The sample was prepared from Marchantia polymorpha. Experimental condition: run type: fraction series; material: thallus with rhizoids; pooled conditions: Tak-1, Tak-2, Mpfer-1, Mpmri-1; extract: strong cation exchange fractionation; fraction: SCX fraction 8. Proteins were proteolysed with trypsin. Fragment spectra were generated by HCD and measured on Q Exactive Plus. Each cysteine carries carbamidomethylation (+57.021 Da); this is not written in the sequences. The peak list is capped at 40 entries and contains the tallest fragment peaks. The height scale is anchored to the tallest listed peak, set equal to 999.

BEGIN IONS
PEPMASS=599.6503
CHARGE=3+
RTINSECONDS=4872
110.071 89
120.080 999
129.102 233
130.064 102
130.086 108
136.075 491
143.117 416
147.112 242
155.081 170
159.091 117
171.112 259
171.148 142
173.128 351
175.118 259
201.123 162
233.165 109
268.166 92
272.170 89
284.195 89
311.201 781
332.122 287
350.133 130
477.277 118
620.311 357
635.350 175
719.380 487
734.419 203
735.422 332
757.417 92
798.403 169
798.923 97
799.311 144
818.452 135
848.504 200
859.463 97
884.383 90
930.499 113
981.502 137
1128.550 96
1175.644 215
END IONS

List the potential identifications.
AVIASNIM(+15.99)YVVGQYPR
ID confidence: near certain, 99%

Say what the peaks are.
175.118: y1; 272.170: y2; 620.311: y5; 719.380: y6; 818.452: y7; 981.502: y8; 1128.550: y9; 171.112: b2; 284.195: b3; 143.117: a2; 136.075: Imm-Y

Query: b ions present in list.
b2 and b3.

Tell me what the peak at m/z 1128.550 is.
The signal at m/z 1128.550 corresponds to y9, namely the last 9 residues (MYVVGQYPR), charge 1+.

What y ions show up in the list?
y1, y2, y5, y6, y7, y8 and y9.